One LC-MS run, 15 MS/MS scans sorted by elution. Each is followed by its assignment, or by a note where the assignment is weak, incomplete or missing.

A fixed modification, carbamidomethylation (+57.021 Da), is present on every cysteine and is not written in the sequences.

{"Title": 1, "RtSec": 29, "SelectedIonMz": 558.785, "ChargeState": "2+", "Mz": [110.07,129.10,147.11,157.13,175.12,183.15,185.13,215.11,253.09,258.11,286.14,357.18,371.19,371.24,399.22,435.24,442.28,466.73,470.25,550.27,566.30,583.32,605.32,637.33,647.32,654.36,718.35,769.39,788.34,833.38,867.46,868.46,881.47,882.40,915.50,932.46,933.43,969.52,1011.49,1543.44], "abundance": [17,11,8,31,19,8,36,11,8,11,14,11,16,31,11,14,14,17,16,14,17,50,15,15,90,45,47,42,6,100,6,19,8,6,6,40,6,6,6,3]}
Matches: {"ALVDAPDM[Oxidation]IR": "strong, 90%"}
Cleavages seen: 6 of 9
Observed mass: 1115.555 Da
Interpreted peaks: y3 +M[Oxidation]IR = 435.24, y4 +D = 550.27, y5 +P = 647.32, y6 +A = 718.35, y7 +D = 833.38, y8 +V = 932.46, y8^2 = 466.73, b2 +AL = 185.13, b4 +VD = 399.22, b5 +A = 470.25, y5-CH4SO = 583.32, y7-CH4SO = 769.39, int(VDA) = 286.14

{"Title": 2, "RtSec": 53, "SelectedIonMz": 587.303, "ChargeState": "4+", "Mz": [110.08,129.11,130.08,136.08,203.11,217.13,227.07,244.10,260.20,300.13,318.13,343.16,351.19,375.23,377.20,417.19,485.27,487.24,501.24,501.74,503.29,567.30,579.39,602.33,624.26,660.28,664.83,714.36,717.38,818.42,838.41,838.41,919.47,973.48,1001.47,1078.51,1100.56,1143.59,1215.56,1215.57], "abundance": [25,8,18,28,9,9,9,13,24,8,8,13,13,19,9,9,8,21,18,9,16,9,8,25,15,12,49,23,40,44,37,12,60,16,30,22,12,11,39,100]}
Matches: {"HGRPFWGYVDLVTTDVQDIK": "very strong, 99%"}
Cleavages seen: 12 of 19
Observed mass: 2345.183 Da
Interpreted peaks: y2 +IK = 260.20, y3 +D = 375.23, y4 +Q = 503.29, y6 +DV = 717.38, y7 +T = 818.42, y8 +T = 919.47, b3 +HGR = 351.19, b7 = 838.41, b8 +Y = 1001.47, b8^2 = 501.24, b9 +V = 1100.56, b10 +D = 1215.57, b11^2 +L = 664.83, b12^2 +V = 714.36, y4-H2O = 485.27, a8 = 973.48, int(DVQ) = 343.16, imm. Y = 136.08

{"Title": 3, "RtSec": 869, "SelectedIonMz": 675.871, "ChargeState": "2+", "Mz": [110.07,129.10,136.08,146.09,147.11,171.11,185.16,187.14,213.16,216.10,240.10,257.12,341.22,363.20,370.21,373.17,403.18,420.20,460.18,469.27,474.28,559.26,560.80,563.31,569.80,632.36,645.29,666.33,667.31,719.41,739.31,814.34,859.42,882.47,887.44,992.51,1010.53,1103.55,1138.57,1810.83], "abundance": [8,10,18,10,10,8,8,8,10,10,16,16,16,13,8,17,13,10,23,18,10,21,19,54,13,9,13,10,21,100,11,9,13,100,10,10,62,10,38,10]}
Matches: {"VLQQYGVSITSR": "very strong, 99%"}
Cleavages seen: 6 of 11
Observed mass: 1349.727 Da
Interpreted peaks: y3 +TSR = 363.20, y5 +SI = 563.31, y7 +GV = 719.41, y8 +Y = 882.47, y9 +Q = 1010.53, y10 +Q = 1138.57, y10^2 = 569.80, b2 +VL = 213.16, b3 +Q = 341.22, b4 +Q = 469.27, y9-H2O = 992.51, y10-H2O^2 = 560.80, a2 = 185.16, int(QQ) = 257.12, imm. Y = 136.08

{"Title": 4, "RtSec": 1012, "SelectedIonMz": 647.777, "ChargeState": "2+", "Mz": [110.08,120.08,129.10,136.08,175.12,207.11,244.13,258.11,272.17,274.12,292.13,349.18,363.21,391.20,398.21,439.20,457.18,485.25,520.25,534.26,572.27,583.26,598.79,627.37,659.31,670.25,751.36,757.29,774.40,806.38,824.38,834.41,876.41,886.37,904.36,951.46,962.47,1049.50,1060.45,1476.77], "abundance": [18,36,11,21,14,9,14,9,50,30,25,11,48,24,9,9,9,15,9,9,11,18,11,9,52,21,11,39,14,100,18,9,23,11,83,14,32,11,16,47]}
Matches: {"FSGVFSSSGS[Phospho]PR": "strong, 95%"}
Cleavages seen: 7 of 11
Observed mass: 1293.539 Da
Interpreted peaks: y1 +R = 175.12, y2 +P = 272.17, y6 = 670.25, y7 +S = 757.29, y8 +F = 904.36, y10 +GV = 1060.45, b3 +FSG = 292.13, b4 +V = 391.20, y4-H3PO4 = 398.21, y5-H3PO4 = 485.25, y6-H3PO4 = 572.27, y7-H3PO4 = 659.31, y8-H3PO4 = 806.38, y10-H3PO4 = 962.47, y11-H3PO4 = 1049.50, b3-H2O = 274.12, b5-H2O = 520.25, a2 = 207.11, p-H3PO4^2 = 598.79, int(SGV) = 244.13, imm. F = 120.08

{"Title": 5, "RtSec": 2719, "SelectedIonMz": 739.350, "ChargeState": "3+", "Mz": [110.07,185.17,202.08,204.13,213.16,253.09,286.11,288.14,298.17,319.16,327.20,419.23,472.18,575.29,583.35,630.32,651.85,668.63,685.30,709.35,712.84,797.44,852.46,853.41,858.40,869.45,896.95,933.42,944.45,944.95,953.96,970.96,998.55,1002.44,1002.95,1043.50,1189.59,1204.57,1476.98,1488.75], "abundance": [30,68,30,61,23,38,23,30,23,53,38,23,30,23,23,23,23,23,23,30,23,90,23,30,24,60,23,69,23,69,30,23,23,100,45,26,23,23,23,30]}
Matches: {"LVNSS[Phospho]FADLQKPQM[Oxidation]ELDGK": "moderate, 80%", "LVNS[Phospho]SFADLQKPQM[Oxidation]ELDGK": "very weak, 15%"}
Observed mass: 2215.028 Da
Interpreted peaks for the first candidate: y2 +GK = 204.13, y3 +D = 319.16, y8 = 933.42, y10 +QK = 1189.59, y11^2 +L = 651.85, y12^2 +D = 709.35, y13 +A = 1488.75, y17^2 = 1002.44, y17^3 = 668.63, b2 +LV = 213.16, b3 +N = 327.20, y9-H2O = 1043.50, b6-H3PO4 = 630.32, a2 = 185.17, int(NS) = 202.08

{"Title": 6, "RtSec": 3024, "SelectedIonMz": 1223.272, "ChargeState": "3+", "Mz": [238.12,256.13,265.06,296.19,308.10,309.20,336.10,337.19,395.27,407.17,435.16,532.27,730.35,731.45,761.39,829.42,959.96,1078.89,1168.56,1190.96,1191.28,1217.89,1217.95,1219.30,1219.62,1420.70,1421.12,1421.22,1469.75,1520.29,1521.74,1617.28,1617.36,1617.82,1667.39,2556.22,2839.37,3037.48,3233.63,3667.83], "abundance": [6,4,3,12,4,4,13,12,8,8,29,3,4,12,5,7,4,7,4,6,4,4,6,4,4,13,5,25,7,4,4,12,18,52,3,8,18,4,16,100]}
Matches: {"S[Phospho]PAVPVVVPVSPSPEVQPAGGDGAPKPQPEEQQQGK": "strong, 90%"}
Cleavages seen: 10 of 35
Observed mass: 3666.794 Da
Interpreted peaks: y10 = 1168.56, y14 = 1521.74, y14^2 = 761.39, y19^2 = 959.96, y25 = 2556.22, y28 +PVS = 2839.37, y29^2 +V = 1469.75, y30 +V = 3037.48, y32 +PV = 3233.63, y32^2 = 1617.36, b2 +S[Phospho]P = 265.06, b3 +A = 336.10, b4 +V = 435.16, b7 +PVV = 730.35, b8 +V = 829.42, b3-H3PO4 = 238.12, b4-H3PO4 = 337.19, b8-H3PO4 = 731.45, a3 = 308.10

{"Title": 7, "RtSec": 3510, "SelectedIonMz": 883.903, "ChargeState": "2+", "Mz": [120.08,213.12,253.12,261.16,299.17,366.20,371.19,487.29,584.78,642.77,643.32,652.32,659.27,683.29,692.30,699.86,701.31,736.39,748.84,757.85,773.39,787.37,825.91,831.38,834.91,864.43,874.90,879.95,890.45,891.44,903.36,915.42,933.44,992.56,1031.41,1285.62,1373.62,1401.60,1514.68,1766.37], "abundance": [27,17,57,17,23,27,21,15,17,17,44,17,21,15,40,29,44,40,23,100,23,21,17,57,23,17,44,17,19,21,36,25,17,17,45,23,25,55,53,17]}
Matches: {"AGASS[Phospho]SSFKQPSSVIFS": "very weak, 30%", "AGAS[Phospho]SSSFKQPSSVIFS": "very weak, 25%", "AGASSS[Phospho]SFKQPSSVIFS": "very weak, 20%", "AGASSSS[Phospho]FKQPSSVIFS": "very weak, 15%"}
Observed mass: 1765.791 Da
Interpreted peaks for the first candidate: y2 +FS = 253.12, y3 +I = 366.20, y7 = 736.39, y8 +Q = 864.43, y9 +K = 992.56, b9 = 903.36, b10 +Q = 1031.41, b14 = 1401.60, b14^2 = 701.31, b15 +I = 1514.68, b15^2 = 757.85, b16^2 +F = 831.38, b10-H3PO4 = 933.44, b13-H2O^2 = 642.77, b14-H3PO4^2 = 652.32, b14-H2O^2 = 692.30, b15-H2O^2 = 748.84, p-H3PO4^2 = 834.91, p-H2O^2 = 874.90, int(PSSV) = 371.19, imm. F = 120.08

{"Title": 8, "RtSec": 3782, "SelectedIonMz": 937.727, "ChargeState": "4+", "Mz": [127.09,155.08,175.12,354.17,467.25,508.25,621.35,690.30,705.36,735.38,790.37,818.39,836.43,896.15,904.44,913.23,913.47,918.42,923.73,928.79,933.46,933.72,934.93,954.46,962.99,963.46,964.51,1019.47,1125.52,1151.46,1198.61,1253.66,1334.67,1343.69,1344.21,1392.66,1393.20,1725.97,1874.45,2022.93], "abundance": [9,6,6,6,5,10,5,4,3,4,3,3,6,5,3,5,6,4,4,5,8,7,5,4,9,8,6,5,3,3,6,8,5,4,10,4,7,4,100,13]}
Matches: {"GPPQQINTKPPLLNNLGSASNVSS[Phospho]PIAVNSERPDR": "weak, 60%", "GPPQQINTKPPLLNNLGSASNVS[Phospho]SPIAVNSERPDR": "very weak, 20%"}
Observed mass: 3746.879 Da
Interpreted peaks for the first candidate: y1 +R = 175.12, y11 = 1253.66, y19 = 2022.93, y21^2 +NL = 1125.52, y26^3 = 928.79, y33^3 = 1198.61, b2 +GP = 155.08, b5 +PQQ = 508.25, b6 +I = 621.35, b7 +N = 735.38, b8 +T = 836.43, b9 +K = 964.51, b16 = 1725.97, y8-H2O = 954.46, y13-H3PO4^2 = 705.36, y19-H3PO4^2 = 962.99, y26-H3PO4^2 = 1343.69, a2 = 127.09, p-H3PO4^4 = 913.23, p-NH3^4 = 933.46, p^2 = 1874.45, p-NH3^4 iso1 = 933.72

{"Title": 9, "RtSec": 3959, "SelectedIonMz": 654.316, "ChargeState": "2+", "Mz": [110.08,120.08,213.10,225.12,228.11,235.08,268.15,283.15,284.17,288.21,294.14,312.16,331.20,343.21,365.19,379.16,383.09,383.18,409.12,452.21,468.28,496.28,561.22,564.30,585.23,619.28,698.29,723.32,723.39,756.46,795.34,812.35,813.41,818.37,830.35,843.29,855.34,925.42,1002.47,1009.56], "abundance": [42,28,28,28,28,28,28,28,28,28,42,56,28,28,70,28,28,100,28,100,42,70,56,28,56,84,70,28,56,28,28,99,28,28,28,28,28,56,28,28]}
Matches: {"[Gln->pyro-Glu]-QISALNISS[Phospho]PSK": "moderate, 65%", "[Gln->pyro-Glu]-QISALNIS[Phospho]SPSK": "very weak, 15%", "[Gln->pyro-Glu]-QISALNISSPS[Phospho]K": "very weak, 5%"}
Observed mass: 1306.617 Da
Interpreted peaks for the first candidate: y3 +PSK = 331.20, y5 +SS[Phospho] = 585.23, y7 +NI = 812.35, y8 +L = 925.42, b3 +[Gln->pyro-Glu]-QIS = 312.16, b5 +AL = 496.28, b7 +NI = 723.39, y7-NH3 = 795.34, b3-H2O = 294.14, b4-H2O = 365.19

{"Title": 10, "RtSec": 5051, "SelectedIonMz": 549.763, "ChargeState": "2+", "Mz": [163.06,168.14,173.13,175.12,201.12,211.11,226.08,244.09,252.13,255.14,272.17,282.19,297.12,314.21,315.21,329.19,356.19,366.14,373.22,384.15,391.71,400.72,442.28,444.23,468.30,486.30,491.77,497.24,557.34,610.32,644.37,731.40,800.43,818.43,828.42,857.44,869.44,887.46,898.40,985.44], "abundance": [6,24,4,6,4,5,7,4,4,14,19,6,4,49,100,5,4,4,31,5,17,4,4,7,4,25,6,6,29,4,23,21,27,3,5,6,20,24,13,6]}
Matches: {"LSS[Phospho]SSALTPR": "strong, 95%"}
Cleavages seen: 9 of 9
Observed mass: 1097.511 Da
Interpreted peaks: y1 +R = 175.12, y2 +P = 272.17, y3 +T = 373.22, y4 +L = 486.30, y5 +A = 557.34, y6 +S = 644.37, y7 +S = 731.40, y8 +S[Phospho] = 898.40, y9 +S = 985.44, b2 +LS = 201.12, y2-NH3 = 255.14, y3-NH3 = 356.19, y4-H2O = 468.30, y8-H3PO4 = 800.43, y8-H3PO4^2 = 400.72, y9-H3PO4 = 887.46, y9-H3PO4^2 = 444.23, a2 = 173.13

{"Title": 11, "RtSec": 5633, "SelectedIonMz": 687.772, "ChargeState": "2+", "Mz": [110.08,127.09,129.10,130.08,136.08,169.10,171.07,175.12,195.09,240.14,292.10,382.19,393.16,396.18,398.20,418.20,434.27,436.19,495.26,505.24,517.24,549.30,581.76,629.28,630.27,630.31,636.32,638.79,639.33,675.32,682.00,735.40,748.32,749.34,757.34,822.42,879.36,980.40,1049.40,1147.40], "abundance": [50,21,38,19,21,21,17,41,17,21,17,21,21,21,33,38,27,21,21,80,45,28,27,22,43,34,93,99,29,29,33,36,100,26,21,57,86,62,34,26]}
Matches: {"GGLS[Phospho]TMNESGGER": "very strong, 98%"}
Cleavages seen: 7 of 12
Observed mass: 1373.529 Da
Interpreted peaks: y1 +R = 175.12, y4 +GGE = 418.20, y5 +S = 505.24, y7 +NE = 748.32, y8 +M = 879.36, y9 +T = 980.40, y10 +S[Phospho] = 1147.40, y11-H3PO4^2 = 581.76, b5-H3PO4 = 398.20, p-H3PO4^2 = 638.79

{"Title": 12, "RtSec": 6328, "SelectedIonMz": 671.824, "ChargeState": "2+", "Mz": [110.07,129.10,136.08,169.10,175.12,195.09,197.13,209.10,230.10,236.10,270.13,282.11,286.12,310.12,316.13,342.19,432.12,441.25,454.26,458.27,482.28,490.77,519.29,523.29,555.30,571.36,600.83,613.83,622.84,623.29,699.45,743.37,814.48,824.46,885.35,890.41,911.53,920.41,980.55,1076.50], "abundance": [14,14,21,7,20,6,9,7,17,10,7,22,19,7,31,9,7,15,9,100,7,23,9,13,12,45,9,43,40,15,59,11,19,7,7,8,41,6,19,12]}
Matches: {"YTS[Phospho]PDKLPSVR": "strong, 90%", "YT[Phospho]SPDKLPSVR": "very weak, 5%"}
Cleavages seen: 6 of 10
Observed mass: 1341.633 Da
Interpreted peaks for the first candidate: y1 +R = 175.12, y4 +PSV = 458.27, y5 +L = 571.36, y6 +K = 699.45, y7 +D = 814.48, y8 +P = 911.53, b3 +YTS[Phospho] = 432.12, y4-NH3 = 441.25, y9-H3PO4 = 980.55, p-H3PO4^2 = 622.84, imm. Y = 136.08

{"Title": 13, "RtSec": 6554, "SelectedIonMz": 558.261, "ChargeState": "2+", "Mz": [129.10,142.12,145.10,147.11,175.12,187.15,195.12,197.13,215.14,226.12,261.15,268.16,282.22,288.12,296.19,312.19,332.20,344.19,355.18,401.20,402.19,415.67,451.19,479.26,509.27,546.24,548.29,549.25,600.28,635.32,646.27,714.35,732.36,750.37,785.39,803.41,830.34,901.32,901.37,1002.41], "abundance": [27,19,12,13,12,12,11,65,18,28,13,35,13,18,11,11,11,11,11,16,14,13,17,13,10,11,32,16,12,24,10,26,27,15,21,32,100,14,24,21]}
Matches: {"LTAPSS[Phospho]FANK": "strong, 90%", "LTAPS[Phospho]SFANK": "very weak, 10%"}
Cleavages seen: 7 of 9
Observed mass: 1114.507 Da
Interpreted peaks for the first candidate: y1 +K = 147.11, y2 +N = 261.15, y3 +A = 332.20, y4 +F = 479.26, y5 +S[Phospho] = 646.27, y7 +PS = 830.34, y7^2 = 415.67, y8 +A = 901.37, y8^2 = 451.19, b2 +LT = 215.14, y1-H2O = 129.10, y5-H3PO4 = 548.29, y6-H3PO4 = 635.32, y7-H3PO4 = 732.36, y8-H3PO4 = 803.41, b2-H2O = 197.13, b3-H2O = 268.16, a2 = 187.15, p-H3PO4^2 = 509.27, p-H2O^2 = 549.25

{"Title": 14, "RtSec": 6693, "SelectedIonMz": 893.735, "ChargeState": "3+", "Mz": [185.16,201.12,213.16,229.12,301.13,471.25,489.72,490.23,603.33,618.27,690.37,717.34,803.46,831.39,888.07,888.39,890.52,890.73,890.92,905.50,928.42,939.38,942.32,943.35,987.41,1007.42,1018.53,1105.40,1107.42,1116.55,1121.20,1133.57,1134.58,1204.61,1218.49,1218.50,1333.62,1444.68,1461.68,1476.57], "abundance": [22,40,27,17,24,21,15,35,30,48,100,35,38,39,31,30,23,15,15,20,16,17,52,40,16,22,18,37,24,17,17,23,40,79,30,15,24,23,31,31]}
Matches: {"RGS[Phospho]ADM[Oxidation]LDYLQEADNTISLDDIK": "moderate, 70%", "RGSADM[Oxidation]LDY[Phospho]LQEADNTISLDDIK": "very weak, 15%"}
Observed mass: 2678.183 Da
Interpreted peaks for the first candidate: y5 = 603.33, y6 +S = 690.37, y7 +I = 803.46, y9 +NT = 1018.53, y10 +D = 1133.57, y11 +A = 1204.61, y12 +E = 1333.62, y13 +Q = 1461.68, b8 = 942.32, b9 +Y = 1105.40, b10 +L = 1218.49, y10-NH3 = 1116.55, y13-NH3 = 1444.68, b9-H3PO4 = 1007.42, p-NH3^3 = 888.07, int(IS) = 201.12

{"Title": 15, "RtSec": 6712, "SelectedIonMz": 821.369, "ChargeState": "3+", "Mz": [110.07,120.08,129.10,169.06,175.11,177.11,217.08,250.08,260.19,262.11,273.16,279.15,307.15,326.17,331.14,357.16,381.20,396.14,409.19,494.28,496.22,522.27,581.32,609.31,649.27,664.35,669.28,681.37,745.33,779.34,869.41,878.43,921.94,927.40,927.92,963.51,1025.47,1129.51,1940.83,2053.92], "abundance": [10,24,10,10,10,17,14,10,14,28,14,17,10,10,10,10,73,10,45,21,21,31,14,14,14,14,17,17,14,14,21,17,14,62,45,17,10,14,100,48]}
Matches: {"GFGFISPDDGSEDLFVHQS[Phospho]SIK": "weak, 45%", "GFGFISPDDGSEDLFVHQSS[Phospho]IK": "weak, 40%"}
Observed mass: 2461.085 Da
Interpreted peaks for the first candidate: y6 = 779.34, y7 +V = 878.43, y8 +F = 1025.47, y16^2 = 927.40, y17 +S = 1940.83, y18 +I = 2053.92, y20^2 +GF = 1129.51, b3 +GFG = 262.11, b4 +F = 409.19, b5 +I = 522.27, b6 +S = 609.31, y1-H2O = 129.10, y4-H2O = 496.22, y6-H3PO4 = 681.37, y17-H3PO4^2 = 921.94, a2 = 177.11, a4 = 381.20, a5 = 494.28, int(SE) = 217.08, imm. H = 110.07

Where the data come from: Proteins were subjected to digestion with trypsin. The instrument was TripleTOF 5600.